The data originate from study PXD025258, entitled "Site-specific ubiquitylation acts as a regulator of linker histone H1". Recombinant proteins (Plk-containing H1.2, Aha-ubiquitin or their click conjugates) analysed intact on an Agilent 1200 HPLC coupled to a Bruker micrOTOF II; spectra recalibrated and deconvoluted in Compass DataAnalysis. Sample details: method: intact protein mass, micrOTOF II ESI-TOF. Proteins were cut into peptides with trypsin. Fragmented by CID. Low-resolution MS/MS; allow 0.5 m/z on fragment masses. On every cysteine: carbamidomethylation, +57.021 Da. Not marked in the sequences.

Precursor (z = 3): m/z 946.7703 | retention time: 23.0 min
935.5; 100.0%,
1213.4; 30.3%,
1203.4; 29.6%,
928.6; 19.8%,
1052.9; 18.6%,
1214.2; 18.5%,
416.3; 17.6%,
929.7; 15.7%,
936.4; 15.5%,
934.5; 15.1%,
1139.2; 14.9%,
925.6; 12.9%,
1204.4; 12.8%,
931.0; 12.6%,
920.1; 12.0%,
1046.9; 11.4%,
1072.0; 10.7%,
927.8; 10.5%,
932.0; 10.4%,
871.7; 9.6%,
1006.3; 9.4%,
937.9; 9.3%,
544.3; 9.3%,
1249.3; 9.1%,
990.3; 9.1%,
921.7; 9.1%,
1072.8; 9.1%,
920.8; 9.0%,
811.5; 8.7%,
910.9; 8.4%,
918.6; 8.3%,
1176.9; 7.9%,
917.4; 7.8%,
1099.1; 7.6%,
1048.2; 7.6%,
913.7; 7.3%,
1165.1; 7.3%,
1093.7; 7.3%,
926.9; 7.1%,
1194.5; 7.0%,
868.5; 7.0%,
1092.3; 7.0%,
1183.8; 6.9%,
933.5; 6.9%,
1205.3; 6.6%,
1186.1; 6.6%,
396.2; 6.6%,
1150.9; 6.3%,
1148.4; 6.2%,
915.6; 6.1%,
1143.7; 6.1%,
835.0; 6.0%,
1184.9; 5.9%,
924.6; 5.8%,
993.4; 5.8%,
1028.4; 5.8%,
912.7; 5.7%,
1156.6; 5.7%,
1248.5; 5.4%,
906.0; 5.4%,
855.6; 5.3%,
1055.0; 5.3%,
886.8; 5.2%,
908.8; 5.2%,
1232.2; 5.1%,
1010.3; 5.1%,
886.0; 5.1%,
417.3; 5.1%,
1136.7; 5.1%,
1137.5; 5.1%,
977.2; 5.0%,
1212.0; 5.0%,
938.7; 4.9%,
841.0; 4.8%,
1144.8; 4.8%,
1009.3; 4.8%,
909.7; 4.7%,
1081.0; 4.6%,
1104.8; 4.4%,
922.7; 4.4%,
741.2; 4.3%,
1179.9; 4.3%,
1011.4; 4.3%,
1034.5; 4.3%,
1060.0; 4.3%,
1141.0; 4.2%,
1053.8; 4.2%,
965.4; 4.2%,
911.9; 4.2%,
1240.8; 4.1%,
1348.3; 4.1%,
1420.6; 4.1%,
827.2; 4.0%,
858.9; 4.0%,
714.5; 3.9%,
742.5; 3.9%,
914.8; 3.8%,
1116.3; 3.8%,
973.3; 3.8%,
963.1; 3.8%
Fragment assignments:
| m/z | ion |
|---|---|
| 416.3 | y4+ |
| 544.3 | y5+ +Q |
| 811.5 | y8+ +PGL |
| 868.5 | y9+ +G |
| 927.8 | y20++ |
| 963.1 | y21++ +A |
| 1213.4 | y26++ |
| 871.7 | b20++ |
| 918.6 | y20-H2O++ |
| 396.2 | b5-H2O+ |
| 920.1 | b21-H2O++ |
| 1139.2 | b26-H2O++ |
| 417.3 | y4+ isotope |
Suggested sequence: EAAAAGGEQEAQATAAAGEGDNGPGLQGPSR (fair)
Observed mass: 2837.289 Da